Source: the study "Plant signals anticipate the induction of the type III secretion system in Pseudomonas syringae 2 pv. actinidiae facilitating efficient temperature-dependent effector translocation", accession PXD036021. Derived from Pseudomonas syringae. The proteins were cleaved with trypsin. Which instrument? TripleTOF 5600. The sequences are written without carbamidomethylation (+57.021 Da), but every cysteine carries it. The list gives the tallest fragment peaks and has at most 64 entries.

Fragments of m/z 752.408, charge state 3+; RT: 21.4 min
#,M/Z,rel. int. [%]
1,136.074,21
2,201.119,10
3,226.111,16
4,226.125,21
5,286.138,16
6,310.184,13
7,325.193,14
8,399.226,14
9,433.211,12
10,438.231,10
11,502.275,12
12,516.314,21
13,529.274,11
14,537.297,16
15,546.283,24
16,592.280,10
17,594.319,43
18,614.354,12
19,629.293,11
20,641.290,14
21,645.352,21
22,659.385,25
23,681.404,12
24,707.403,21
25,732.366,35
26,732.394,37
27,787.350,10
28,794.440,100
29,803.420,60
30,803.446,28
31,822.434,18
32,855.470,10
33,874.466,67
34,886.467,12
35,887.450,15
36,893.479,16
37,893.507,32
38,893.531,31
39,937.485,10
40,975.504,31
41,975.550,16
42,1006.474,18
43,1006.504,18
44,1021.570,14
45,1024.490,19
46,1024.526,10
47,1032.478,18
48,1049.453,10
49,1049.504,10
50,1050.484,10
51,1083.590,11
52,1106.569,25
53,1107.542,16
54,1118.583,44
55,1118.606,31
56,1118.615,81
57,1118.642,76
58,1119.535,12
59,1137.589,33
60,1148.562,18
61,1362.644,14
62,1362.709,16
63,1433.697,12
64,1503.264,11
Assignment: LFGDLIYDSLPQVSLGVQYK
Estimated confidence: 99%
PTMs: none
Molecular formula: C106H163N23O31
Matched intensity: 39%
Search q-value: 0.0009
Residues whose order the peaks leave open: L1-D4, Q18-K20
Assignments:
136.074,imm. Y
286.138,int. GDL
399.226,int. GDLI
433.211,b4
438.231,y3
502.275,y9-H2O++
537.297,y4
546.283,b5
594.319,y5
659.385,b6
707.403,y6
794.440,y7
822.434,b7
855.470,y15++
893.507,y8
937.485,b8
1006.474,b9-H2O
1021.570,y9
1024.490,b9
1118.615,y10
1137.589,b10
1362.709,b12